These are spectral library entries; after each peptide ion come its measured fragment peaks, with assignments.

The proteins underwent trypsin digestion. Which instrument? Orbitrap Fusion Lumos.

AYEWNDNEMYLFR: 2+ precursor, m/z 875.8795
'102.055','4' Imm-E
'120.080','2' Imm-F
'130.065','11'
'132.081','5'
'136.076','53' Imm-Y
'141.065','1'
'153.065','1'
'157.061','6'
'158.092','3' y1-NH3
'159.091','41' Imm-W
'170.060','4'
'175.119','24' y1
'184.072','1'
'185.056','2'
'187.086','4'
'190.068','1'
'190.097','2'
'201.102','1'
'202.084','1'
'207.112','100' a2
'214.097','3'
'230.077','2' internal-ND
'233.128','2'
'233.165','1'
'235.107','56' b2
'244.092','3' internal-NE
'265.117','6' internal-YE-CO
'270.124','12'
'284.103','8'
'287.102','3'
'288.134','10' internal-EW-CO
'293.113','9' internal-YE
'298.118','14' internal-EW-H2O
'301.130','4' internal-WN
'305.160','8' y2-NH3
'316.129','5' internal-EW
'322.187','23' y2
'344.120','2' internal-NDN
'359.120','4' internal-DNE
'364.150','16' b3
'375.133','3' internal-NEM
'397.136','1'
'408.195','1' internal-MYL
'412.161','3' internal-EWN-H2O
'413.150','1'
'418.246','5' y3-NH3
'424.152','2' internal-EMY
'430.172','2' internal-EWN
'435.271','24' y3
'439.111','2'
'456.134','3'
'473.164','2' internal-NDNE
'479.192','2' internal-YEW
'490.159','2' internal-DNEM
'494.149','1'
'505.212','2'
'511.180','1'
'513.167','1'
'522.233','1' a4
'538.197','2' internal-NEMY
'550.231','5' b4
'581.306','3' y4-NH3
'587.177','2'
'598.334','29' y4
'625.197','1'
'642.209','1'
'651.279','1'
'653.226','2'
'664.271','1' b5
'680.362','1'
'729.374','34' y5
'750.254','1'
'753.250','2'
'766.309','1'
'770.272','3'
'840.411','5' y6-H2O
'858.416','27' y6
'955.427','7' y7-NH3
'972.458','91' y7
'998.431','9'
'1041.479','19'
'1069.477','3' y8-H2O
'1070.468','8' y8-NH3
'1071.457','6'
'1087.485','80' y8
'1097.466','2'
'1156.499','3'
'1166.506','1'
'1167.483','2'
'1183.510','3' y9-H2O
'1184.500','26' y9-NH3
'1201.527','80' y9
'1212.491','2'
'1342.589','2'
'1369.590','4' y10-H2O
'1371.578','4'
'1387.609','29' y10
'1498.635','4' y11-H2O
'1500.623','2'
'1516.648','10' y11
Assignment confidence: 99%

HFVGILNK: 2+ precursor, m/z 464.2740
'110.071','76' Imm-H
'120.081','100' Imm-F
'129.102','57' y1-H2O
'130.086','19' y1-NH3
'133.043','4'
'136.075','2'
'138.066','3'
'143.117','2' internal-GI-CO
'145.061','1'
'147.113','30' y1
'157.097','2' internal-VG
'165.102','42'
'166.061','2'
'171.113','3' internal-GI
'173.128','4'
'175.119','3'
'183.112','2'
'184.108','2'
'191.118','9'
'198.123','2'
'200.139','2' internal-LN-CO
'201.123','2'
'202.086','2'
'208.108','2'
'209.092','8'
'212.118','7'
'217.097','2'
'218.150','6'
'219.150','4' internal-FV-CO
'225.160','1'
'226.118','21'
'228.134','4' internal-LN
'229.099','2'
'240.112','3'
'243.145','4' y2-H2O
'244.094','1'
'244.128','14' y2-NH3
'246.126','6'
'247.142','4' internal-FV
'248.123','1'
'251.150','8'
'257.139','50' a2
'261.155','33' y2
'270.180','8' internal-VGI
'275.171','35'
'280.109','7'
'285.134','56' b2
'291.078','7'
'304.165','9' internal-FVG
'308.104','15'
'339.203','3'
'341.107','3'
'357.213','4' y3-NH3
'365.236','5'
'366.192','23' b3-H2O
'372.187','3'
'373.176','5'
'374.238','16' y3
'384.202','12' b3
'389.254','7'
'390.198','49'
'417.248','5' internal-FVGI
'427.177','4'
'441.223','26' b4
'452.269','2'
'455.245','2'
'455.761','2' precursor-NH3^2
'456.256','4'
'487.211','4'
'487.323','2' y4
'502.337','2'
'505.226','30'
'509.291','2'
'510.215','1'
'520.323','1'
'526.313','24' a5
'536.299','2' b5-H2O
'544.344','11' y5
'554.308','42' b5
'568.320','2'
'600.297','6'
'613.247','1'
'618.308','15'
'619.311','37'
'622.376','2'
'626.383','2' y6-NH3
'639.397','8' a6
'643.413','21' y6
'667.393','14' b6
'716.357','1'
'761.332','3'
'762.324','3'
'763.315','1'
'773.453','2' y7-NH3
'778.345','3'
'779.339','28'
'781.330','1'
'782.424','3'
'790.481','19' y7
'927.543','20' precursor
Assignment confidence: 99%

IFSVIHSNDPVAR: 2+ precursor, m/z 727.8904
'110.071','9' Imm-H
'120.081','10' Imm-F
'129.102','4'
'130.085','2'
'133.042','2'
'136.076','4'
'143.117','4'
'147.113','4'
'159.112','3' internal-SV-CO
'175.119','10' y1
'175.136','1'
'178.190','2'
'187.106','3' internal-SV
'191.117','7'
'219.112','5'
'225.097','3' internal-HS
'229.127','2' y2-NH3
'231.113','4'
'233.164','17' a2
'235.107','3' internal-FS
'246.155','2' y2
'251.150','4' internal-IH
'256.201','2'
'261.159','18' b2
'262.139','3'
'276.134','11'
'300.190','2' internal-SVI
'316.164','9' internal-FSV-H2O
'322.121','8'
'330.181','24' b3-H2O
'334.175','5' internal-FSV
'347.208','5'
'348.191','21' b3
'374.171','2'
'375.204','1'
'395.226','1'
'401.256','4'
'419.266','8' a4
'425.250','3' y4-NH3
'429.248','18' b4-H2O
'436.157','2'
'437.247','2' internal-SVIH
'442.276','97' y4
'447.261','7' b4
'454.166','11' internal-HSND
'459.215','3'
'466.702','3'
'487.258','3'
'495.759','2' y9-H2O^2
'496.255','2' y9-NH3^2
'524.277','2'
'532.347','1' a5
'542.329','1' b5-H2O
'557.305','2' y5
'560.346','2' b5
'567.253','4'
'584.312','3'
'607.263','3'
'650.292','1'
'669.411','2' a6
'697.403','4' b6
'735.328','2'
'740.359','3'
'743.326','1'
'753.350','4'
'758.378','47' y7
'771.327','2'
'784.439','1' b7
'789.337','2'
'820.380','3'
'834.392','2'
'877.424','11' y8-H2O
'878.408','5' y8-NH3
'895.436','100' y8
'900.416','2'
'917.431','18'
'932.394','4'
'960.439','4'
'978.461','1'
'990.516','1' y9-H2O
'991.491','1' y9-NH3
'1008.520','49' y9
'1013.503','13' b9
'1080.493','8'
'1093.484','1'
'1095.451','4'
'1106.546','6'
'1107.575','3'
'1107.590','4' y10
'1166.533','2'
'1176.615','3' y11-H2O
'1177.587','1' y11-NH3
'1194.619','33' y11
'1236.593','2'
'1237.581','2'
'1309.560','2'
'1341.682','21' y12
'1342.702','1'
'1436.754','5'
'1454.773','31' precursor
Assignment confidence: 99%

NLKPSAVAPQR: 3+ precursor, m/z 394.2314
'101.071','13' Imm-Q
'110.064','2'
'110.071','30'
'112.086','2' Imm-R-NH3
'113.070','2'
'115.086','2'
'116.070','2'
'120.080','8'
'129.102','23'
'130.086','5'
'136.075','3'
'140.081','2'
'141.101','4'
'143.117','5'
'147.111','4'
'155.116','3'
'157.108','6' y1-H2O
'158.092','5' y1-NH3
'162.113','3'
'175.103','4'
'175.119','47' y1
'183.112','3'
'183.149','2'
'195.112','4'
'200.139','14' a2
'200.618','37' y3^2
'209.139','4'
'218.150','2'
'221.102','5'
'226.118','6' internal-PQ
'226.155','3' internal-KP
'228.133','7' b2
'230.126','9'
'233.125','3'
'236.136','3' y4^2
'237.135','4'
'238.117','4' internal-PSA-H2O
'242.474','2'
'249.097','10'
'254.161','28'
'256.130','14' internal-PSA
'285.642','5'
'286.149','7' y2-NH3
'294.180','5'
'303.177','15' y2
'305.158','6'
'313.159','3'
'322.187','28'
'327.201','3'
'339.203','12' b3-NH3
'355.196','9' internal-PSAV
'356.228','4' b3
'376.693','3'
'382.219','3' y3-H2O
'383.202','14' y3-NH3
'384.222','9' internal-KPSA
'385.199','3'
'388.541','3'
'400.229','100' y3
'435.234','5'
'442.221','4'
'452.260','30'
'454.249','4'
'459.245','42'
'463.226','4'
'464.244','6'
'471.266','60' y4
'480.255','85'
'483.289','5'
'507.294','4'
'547.339','3'
'548.313','6'
'565.345','7'
'570.264','22'
'576.320','4'
'587.302','26'
'592.224','4'
'593.339','26' b6-H2O
'610.371','4'
'611.350','43' b6
'615.330','3'
'693.404','7'
'700.384','6'
'710.414','9' b7
'721.401','4'
'722.397','6'
'728.400','3' y7
'825.448','5' y8
Assignment confidence: 99%